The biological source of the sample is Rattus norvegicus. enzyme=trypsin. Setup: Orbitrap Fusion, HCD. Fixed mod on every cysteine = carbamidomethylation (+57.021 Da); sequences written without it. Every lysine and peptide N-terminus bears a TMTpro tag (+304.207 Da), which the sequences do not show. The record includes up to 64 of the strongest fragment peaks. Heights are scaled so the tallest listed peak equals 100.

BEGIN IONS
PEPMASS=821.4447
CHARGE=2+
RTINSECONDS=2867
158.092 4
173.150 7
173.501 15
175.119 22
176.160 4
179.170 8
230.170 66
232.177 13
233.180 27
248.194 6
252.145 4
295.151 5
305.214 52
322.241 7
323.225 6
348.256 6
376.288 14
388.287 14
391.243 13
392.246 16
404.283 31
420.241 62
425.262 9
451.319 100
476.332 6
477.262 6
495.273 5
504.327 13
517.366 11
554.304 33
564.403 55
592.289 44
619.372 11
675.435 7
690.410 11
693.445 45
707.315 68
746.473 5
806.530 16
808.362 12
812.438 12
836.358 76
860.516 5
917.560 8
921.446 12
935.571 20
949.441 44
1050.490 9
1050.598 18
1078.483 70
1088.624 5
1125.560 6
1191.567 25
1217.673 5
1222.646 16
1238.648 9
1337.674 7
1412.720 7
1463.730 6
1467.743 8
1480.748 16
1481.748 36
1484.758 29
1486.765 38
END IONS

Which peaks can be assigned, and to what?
{"451.319": "y1+", "564.403": "y2+", "693.445": "y3+", "806.530": "y4+", "935.571": "y5+", "1050.598": "y6+", "1222.646": "y8+", "420.241": "b1+", "477.262": "b2+", "592.289": "b3+", "707.315": "b4+", "836.358": "b5+", "949.441": "b6+", "1078.483": "b7+", "1191.567": "b8+", "675.435": "y3-H2O+", "917.560": "y5-H2O+", "392.246": "a1+", "808.362": "a5+", "921.446": "a6+", "1050.490": "a7+", "812.438": "precursor-H2O++", "305.214": "intact tag"}

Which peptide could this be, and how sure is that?
DGDDEIELK
Confidence in the match: 0.99

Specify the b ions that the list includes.
b1, b2, b3, b4, b5, b6, b7 and b8.

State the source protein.
Ectopic P-granules 5 autophagy tethering factor (Epg5, A0A0G2JZ84), residues 110 to 118 (shared; other genes: 1).